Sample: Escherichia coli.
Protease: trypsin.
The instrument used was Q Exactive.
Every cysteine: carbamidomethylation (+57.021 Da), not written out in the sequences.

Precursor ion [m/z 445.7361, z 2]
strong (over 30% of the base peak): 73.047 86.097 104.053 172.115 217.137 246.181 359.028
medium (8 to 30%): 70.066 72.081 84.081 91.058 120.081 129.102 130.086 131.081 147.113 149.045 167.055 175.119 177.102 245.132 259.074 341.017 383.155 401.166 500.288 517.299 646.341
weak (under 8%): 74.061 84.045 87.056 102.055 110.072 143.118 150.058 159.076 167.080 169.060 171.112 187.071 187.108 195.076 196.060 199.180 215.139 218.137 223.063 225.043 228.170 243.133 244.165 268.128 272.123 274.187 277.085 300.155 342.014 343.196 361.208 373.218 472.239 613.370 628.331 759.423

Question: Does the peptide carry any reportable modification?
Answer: No.

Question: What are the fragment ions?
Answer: y1 +K at 147.113, y2 +V at 246.181, y3 +D at 361.208, y5 +GV at 517.299, y6 +E at 646.341, y7 +L at 759.423, b2 +ML at 245.132, y1-H2O at 129.102, y1-NH3 at 130.086, y2-H2O at 228.170, y3-H2O at 343.196, y6-H2O at 628.331, a2 at 217.137, internal EG-CO at 159.076, internal EG-H2O at 169.060, internal EG at 187.071, internal LE-CO at 215.139, internal LE at 243.133, internal GVD at 272.123, internal LEG at 300.155, internal EGVD at 401.166, imm V at 72.081, imm E-H2O at 84.045, imm K-NH3 at 84.081, imm L/I at 86.097, imm E at 102.055, imm M at 104.053

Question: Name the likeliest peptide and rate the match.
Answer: MLEGVDVK
Match probability: 99%